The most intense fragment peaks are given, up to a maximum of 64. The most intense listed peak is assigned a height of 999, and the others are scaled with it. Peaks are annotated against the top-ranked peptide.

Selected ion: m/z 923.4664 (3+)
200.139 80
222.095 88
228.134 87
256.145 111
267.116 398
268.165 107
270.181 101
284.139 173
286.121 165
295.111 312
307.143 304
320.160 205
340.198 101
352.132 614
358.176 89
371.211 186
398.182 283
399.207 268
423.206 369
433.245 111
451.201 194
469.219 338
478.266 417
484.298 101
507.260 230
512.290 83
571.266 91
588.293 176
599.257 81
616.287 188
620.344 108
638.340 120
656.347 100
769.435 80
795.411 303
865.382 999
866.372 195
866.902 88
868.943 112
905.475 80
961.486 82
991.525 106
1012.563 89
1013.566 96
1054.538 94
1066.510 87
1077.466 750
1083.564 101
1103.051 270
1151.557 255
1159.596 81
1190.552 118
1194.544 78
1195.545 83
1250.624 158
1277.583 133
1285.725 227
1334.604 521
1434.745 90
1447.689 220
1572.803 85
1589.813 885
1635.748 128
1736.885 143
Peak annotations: y2+ at 307.143 | y4+ at 507.260 | y5+ at 620.344 | y9+ at 991.525 | y10+ at 1151.557 | y11+ at 1250.624 | y14+ at 1589.813 | y14++ at 795.411 | y15+ at 1736.885 | y15++ at 868.943 | y17++ at 961.486 | y19++ at 1103.051 | y20++ at 1159.596 | b2+ at 295.111 | b3+ at 352.132 | b4+ at 451.201 | b19-NH3++ at 1066.510 | a2+ at 267.116 | a4+ at 423.206 | internal GVL at 270.181 | internal YGV at 320.160 | internal PGK[+57.0215] at 340.198 | internal PWN at 398.182 | internal YGVL at 433.245 | internal PWNA at 469.219 | internal PWNAF at 616.287
Leading candidate: MYGVLPWNAFPGK[+57.0215]VC[+57.0215]GSNLLSIC[+57.0215]K
P(correct): 0.70
Precursor neutral mass: 2767.377 Da

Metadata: The sample under study is from Mus musculus. Recorded for this sample: genotype: wild type. Digestion was done with trypsin. Instrument: Q Exactive Plus (fragmentation by HCD).